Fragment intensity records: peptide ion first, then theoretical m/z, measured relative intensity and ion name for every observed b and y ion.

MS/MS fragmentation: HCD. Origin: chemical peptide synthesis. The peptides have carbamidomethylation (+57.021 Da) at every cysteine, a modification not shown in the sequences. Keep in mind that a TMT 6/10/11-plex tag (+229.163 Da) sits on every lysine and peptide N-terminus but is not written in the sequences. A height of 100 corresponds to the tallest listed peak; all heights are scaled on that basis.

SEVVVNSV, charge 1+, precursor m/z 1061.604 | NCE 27
317.202 4 b1
319.161 1 y3
446.245 22 b2
545.313 55 b3
644.382 100 b4
743.450 88 b5
857.493 41 b6
944.525 25 b7

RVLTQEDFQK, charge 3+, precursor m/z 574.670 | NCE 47
193.639 24 b1++
243.174 5 b2++
299.716 5 b3++
350.239 7 b4++
376.276 100 y1
386.271 24 b1
414.269 10 b5++
478.790 12 b6++
485.340 6 b2
504.334 31 y2
536.303 44 b7++
598.424 4 b3
651.403 20 y3
699.471 9 b4
766.430 10 y4
827.530 5 b5
895.472 4 y5
956.573 4 b6
1071.600 15 b7

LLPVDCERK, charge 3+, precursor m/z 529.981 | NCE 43
266.692 12 y2++
331.213 3 y3++
343.254 88 b1
376.276 38 y1
411.229 50 y4++
456.338 100 b2
468.742 3 y5++
532.377 3 y2
553.391 3 b3
566.803 23 y7++
606.834 1 b8++
623.345 10 y8++
652.460 6 b4
767.486 11 b5
821.450 3 y4
936.477 2 y5
1035.545 1 y6
1132.598 7 y7

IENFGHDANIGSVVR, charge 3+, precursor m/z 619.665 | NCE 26
175.119 11 y1
343.254 4 b1
464.248 46 b6++
517.309 46 y5
521.761 100 b7++
534.283 32 y10++
557.280 46 b8++
562.794 7 y11++
586.340 11 b3
630.393 11 y6
670.843 21 b10++
733.408 4 b4
744.436 18 y7
790.430 21 b5
815.473 18 y8
930.500 18 y9

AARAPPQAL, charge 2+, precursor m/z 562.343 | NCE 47
132.102 28 y1
203.139 8 y2
300.195 10 b4++
301.207 33 b1
331.198 5 y3
348.721 28 b5++
372.244 33 b2
397.248 28 b6++
428.250 36 y4
461.277 26 b7++
496.796 3 b8++
525.303 100 y5
528.346 31 b3
596.340 3 y6
599.383 5 b4
793.488 3 b6
823.478 5 y8
921.547 5 b7

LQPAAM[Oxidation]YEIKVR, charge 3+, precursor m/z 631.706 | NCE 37
175.119 47 y1
343.254 53 b1
372.768 33 y4++
471.313 100 b2
518.821 20 y6++
639.403 20 b4
710.440 33 b5
711.902 20 y10++
873.572 7 y5
1036.635 13 y6